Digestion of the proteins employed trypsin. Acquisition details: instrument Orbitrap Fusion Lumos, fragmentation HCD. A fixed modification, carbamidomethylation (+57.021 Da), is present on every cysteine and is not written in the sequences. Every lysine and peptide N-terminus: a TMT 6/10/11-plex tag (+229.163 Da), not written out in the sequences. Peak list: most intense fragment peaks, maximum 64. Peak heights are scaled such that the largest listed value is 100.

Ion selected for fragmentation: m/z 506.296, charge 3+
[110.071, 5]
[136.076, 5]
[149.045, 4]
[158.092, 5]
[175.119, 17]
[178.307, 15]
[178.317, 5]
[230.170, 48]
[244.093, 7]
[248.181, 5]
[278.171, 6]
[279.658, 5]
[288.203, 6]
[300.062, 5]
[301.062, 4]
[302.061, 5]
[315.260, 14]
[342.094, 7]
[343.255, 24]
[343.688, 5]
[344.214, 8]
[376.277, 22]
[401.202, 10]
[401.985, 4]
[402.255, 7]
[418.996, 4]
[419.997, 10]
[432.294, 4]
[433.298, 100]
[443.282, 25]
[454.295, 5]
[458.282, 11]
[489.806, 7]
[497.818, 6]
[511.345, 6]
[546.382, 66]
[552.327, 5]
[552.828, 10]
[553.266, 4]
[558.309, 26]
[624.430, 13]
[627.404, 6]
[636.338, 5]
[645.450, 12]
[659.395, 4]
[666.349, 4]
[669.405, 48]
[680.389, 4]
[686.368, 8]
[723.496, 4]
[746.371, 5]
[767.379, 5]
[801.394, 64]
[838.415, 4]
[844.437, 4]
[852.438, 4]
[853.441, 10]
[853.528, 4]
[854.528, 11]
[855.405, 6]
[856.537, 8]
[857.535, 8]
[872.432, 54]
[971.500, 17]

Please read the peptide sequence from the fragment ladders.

A precursor at m/z 506.296 with charge 3+ means a neutral mass of 1515.866 Da.

The y ions, taken from the C-terminus, build up from water plus a proton (19.018):
y1 376.277: +357.259 = K(+229.16)
y2 433.298: +57.021 = G
y3 546.382: +113.084 = L/I
y4 645.450: +99.068 = V
Subtract the last y ion from the whole peptide (MH+): 871.42 = residues not identified by this step

Here is the b series, read from the N-terminus and starting from a proton (1.007):
b1 344.214: +343.207 = N with the terminal +229.16
b2 443.282: +99.068 = V
b3 558.309: +115.027 = D
b4 686.368: +128.059 = Q
b5 801.394: +115.026 = D
b6 872.432: +71.038 = A
b7 971.500: +99.068 = V
Subtract the last b ion from the whole peptide (MH+, less water): 527.36 = residues not identified by this step

Answer: the peptide is NVDQDAVLGK, with calculated mass 1515.866 Da. Note that the steps do not separate L from I.

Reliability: 99%
Peak labels:
230.170	whole tag
244.093	int. DQ
344.214	b1
376.277	y1
433.298	y2
443.282	b2
546.382	y3
558.309	b3
645.450	y4
686.368	b4
801.394	b5
844.437	a6
855.405	b6-NH3
872.432	b6
971.500	b7